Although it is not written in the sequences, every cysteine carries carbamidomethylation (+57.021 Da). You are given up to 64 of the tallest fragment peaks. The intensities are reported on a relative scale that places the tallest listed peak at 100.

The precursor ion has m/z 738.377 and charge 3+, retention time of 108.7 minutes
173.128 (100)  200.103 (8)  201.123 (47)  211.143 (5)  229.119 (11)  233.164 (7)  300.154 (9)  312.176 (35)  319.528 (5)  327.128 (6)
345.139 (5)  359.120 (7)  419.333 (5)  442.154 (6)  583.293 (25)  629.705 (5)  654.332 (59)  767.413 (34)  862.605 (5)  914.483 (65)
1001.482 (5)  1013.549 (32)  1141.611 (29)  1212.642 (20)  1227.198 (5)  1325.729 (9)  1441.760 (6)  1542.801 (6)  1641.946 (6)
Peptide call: SLLDDQTDLAQVFLAAAEHR
Probability: 0.99
Modified residues: none | Chemical formula: C96H153N27O33 | Calculated monoisotopic mass: 2212.1124 Da | Share of listed intensity explained: 89% | Bond coverage: 10 of 19 | Neutral mass: 2212.109 Da | Termini: one end was not made by the enzyme | Order not shown by the fragments: S1-L2, L3-D8, A16-E18, H19-R20
Peak identities:
mz,ion
173.128,a2+
200.103,internal AQ
201.123,b2+
229.119,internal LD
300.154,internal DLA
312.176,y2+
327.128,internal DQT-H2O
345.139,internal DQT
359.120,internal DDQ
583.293,y5+
654.332,y6+
767.413,y7+
914.483,y8+
1001.482,b9+
1013.549,y9+
1141.611,y10+
1212.642,y11+
1325.729,y12+

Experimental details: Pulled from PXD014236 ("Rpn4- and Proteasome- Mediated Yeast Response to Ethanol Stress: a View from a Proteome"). Sample species: Saccharomyces cerevisiae. Digestion: trypsin. MS instrument: Q Exactive HF.